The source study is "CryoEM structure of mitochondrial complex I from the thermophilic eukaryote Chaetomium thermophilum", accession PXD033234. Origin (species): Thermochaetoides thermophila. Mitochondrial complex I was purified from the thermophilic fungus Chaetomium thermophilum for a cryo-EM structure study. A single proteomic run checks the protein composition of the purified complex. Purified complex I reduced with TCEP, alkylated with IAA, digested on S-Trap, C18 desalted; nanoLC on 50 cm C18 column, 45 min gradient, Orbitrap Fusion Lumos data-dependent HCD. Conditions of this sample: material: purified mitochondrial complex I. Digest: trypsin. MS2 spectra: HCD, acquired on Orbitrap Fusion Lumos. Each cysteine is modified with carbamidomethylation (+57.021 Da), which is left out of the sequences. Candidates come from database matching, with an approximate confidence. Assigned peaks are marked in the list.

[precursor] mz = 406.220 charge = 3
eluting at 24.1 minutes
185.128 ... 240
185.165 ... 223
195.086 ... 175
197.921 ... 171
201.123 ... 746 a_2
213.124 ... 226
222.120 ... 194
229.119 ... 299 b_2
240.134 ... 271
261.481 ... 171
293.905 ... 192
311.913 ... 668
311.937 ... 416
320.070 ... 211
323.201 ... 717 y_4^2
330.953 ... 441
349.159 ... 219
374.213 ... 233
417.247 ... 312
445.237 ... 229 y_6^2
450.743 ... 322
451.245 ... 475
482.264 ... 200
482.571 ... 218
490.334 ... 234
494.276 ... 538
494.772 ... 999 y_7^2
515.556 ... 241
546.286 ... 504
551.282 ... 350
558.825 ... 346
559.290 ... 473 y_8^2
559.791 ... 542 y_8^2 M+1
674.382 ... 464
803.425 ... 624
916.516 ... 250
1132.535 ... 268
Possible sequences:
#1 VEVEDWKRR (99%)
Molecular formula: C53H85N17O16; Calculated mass: 1215.6360 Da; Backbone bonds with an ion: 4 of 8; Source protein: 2-oxoisovalerate dehydrogenase subunit alpha (CTHT_0043530, G0S8V2); Organism: Chaetomium thermophilum; Precursor neutral mass: 1215.638 Da; Residues the ladder does not order: E4-D5, W6-R9